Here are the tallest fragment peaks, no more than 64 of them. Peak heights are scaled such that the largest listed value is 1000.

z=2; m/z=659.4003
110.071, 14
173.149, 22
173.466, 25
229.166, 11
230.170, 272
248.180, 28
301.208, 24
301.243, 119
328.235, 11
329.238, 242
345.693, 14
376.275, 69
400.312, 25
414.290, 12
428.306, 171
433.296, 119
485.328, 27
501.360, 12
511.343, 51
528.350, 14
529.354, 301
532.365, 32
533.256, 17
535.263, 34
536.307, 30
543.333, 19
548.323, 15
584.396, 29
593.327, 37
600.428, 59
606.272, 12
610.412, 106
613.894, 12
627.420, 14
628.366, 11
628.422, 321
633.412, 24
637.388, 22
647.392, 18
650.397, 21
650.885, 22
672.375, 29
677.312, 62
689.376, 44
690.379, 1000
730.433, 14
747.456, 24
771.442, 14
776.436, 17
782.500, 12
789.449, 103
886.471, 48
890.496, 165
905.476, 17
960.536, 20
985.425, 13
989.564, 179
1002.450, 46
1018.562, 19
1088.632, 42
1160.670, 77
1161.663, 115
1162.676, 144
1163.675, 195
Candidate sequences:
  (+229.16)-VVTVPGC(+57.02)K(+229.16), near certain, 99%
Elemental formula: C53[13C]8H106N12[15N]2O15S
Calculated monoisotopic mass: 1316.7892 Da
Mass error: -2.4 ppm
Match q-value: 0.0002
From protein: Glucoamylase (CTHT_0020730, G0S3E5)
Protein's organism: Chaetomium thermophilum
Order not shown by the fragments: none
Assignments:
230.170  cleaved tag
301.243  a1
329.238  b1
345.693  y4^2
376.275  y1
400.312  a2
428.306  b2
501.360  a3
511.343  b3-H2O
529.354  b3
536.307  y2
593.327  y3
600.428  a4
610.412  b4-H2O
628.422  b4
650.397  parent-H2O^2
650.885  parent-NH3^2
690.379  y4
782.500  b6
789.449  y5
890.496  y6
989.564  y7

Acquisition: The biological material was derived from Thermochaetoides thermophila. Conditions of this sample: strain: CGMCC 3.17990; material: mycelium; medium: CCM medium; time: 3 days growth; temperature: 30, 50 and 55 °C mixed in one TMT set; fraction: 3. The peptides come from proteins digested with trypsin. MS/MS on Q Exactive Plus, fragmentation by HCD.